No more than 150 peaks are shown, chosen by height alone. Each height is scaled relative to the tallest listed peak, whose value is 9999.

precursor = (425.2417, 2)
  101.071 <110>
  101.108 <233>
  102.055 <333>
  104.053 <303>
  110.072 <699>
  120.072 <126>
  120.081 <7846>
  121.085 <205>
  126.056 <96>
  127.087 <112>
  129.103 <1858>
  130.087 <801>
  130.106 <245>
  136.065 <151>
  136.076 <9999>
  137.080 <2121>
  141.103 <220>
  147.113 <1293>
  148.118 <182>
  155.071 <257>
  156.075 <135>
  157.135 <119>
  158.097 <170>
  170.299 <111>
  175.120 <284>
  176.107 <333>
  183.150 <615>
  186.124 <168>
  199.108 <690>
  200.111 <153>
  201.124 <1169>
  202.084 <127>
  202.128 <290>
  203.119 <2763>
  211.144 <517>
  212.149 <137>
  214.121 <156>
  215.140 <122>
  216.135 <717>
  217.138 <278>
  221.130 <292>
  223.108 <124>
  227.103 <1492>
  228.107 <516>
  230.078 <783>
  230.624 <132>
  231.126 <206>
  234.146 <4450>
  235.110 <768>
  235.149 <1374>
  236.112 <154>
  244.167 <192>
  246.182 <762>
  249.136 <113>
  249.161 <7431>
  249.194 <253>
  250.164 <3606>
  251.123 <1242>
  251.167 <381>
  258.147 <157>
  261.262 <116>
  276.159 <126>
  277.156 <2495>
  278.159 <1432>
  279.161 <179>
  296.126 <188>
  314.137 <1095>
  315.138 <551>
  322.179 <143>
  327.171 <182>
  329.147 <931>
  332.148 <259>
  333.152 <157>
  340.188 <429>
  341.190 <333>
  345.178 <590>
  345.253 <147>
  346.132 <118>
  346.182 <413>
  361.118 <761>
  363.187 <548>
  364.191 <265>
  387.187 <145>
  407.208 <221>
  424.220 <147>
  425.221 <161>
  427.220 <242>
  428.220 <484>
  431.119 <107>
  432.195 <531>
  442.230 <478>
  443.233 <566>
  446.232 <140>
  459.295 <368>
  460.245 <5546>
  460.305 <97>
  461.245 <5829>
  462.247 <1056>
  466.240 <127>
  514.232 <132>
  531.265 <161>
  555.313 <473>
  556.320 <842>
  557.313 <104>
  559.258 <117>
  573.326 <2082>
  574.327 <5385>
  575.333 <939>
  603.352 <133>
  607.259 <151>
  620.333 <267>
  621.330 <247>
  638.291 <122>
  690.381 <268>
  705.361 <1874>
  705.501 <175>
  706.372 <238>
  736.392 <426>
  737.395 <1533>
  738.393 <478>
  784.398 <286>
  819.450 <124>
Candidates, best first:
- LYLPESK | 0.99
Chemical formula: C40H64N8O12; Monoisotopic mass: 848.4644 Da; Matched intensity: 48%; Organism: Saccharomyces cerevisiae; Precursor neutral mass: 848.469 Da; Residues the ladder does not order: none
Matched peaks: 147.113 [y1+]; 234.146 [y2+]; 363.187 [y3+]; 460.245 [y4+]; 230.624 [y4++]; 573.326 [y5+]; 736.392 [y6+]; 277.156 [b2+]; 129.103 [y1-H2O+]; 130.087 [y1-NH3+]; 216.135 [y2-H2O+]; 345.178 [y3-H2O+]; 442.230 [y4-H2O+]; 555.313 [y5-H2O+]; 249.161 [a2+]; 183.150 [internal LP-CO]; 199.108 [internal PE-CO]; 211.144 [internal LP]; 227.103 [internal PE]; 296.126 [internal PES-H2O]; 314.137 [internal PES]; 322.179 [internal LPE-H2O]; 340.188 [internal LPE]; 427.220 [internal LPES]; 101.108 [imm(K)]; 102.055 [imm(E)]; 136.076 [imm(Y)]; 130.106 [y1-H2O+ M+1]; 137.080 [imm(Y) M+1]; 148.118 [y1+ M+1]; 200.111 [internal PE-CO M+1]; 212.149 [internal LP M+1]; 217.138 [y2-H2O+ M+1]; 228.107 [internal PE M+1]; 235.149 [y2+ M+1]; 364.191 [y3+ M+1]

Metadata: The sample was prepared from Saccharomyces cerevisiae. Sample details: material: mitochondria; genotype: wild type; method: Orbitrap Exploris 480, DDA positive mode. Protein digestion was performed with trypsin. Tandem mass spectra were obtained by HCD.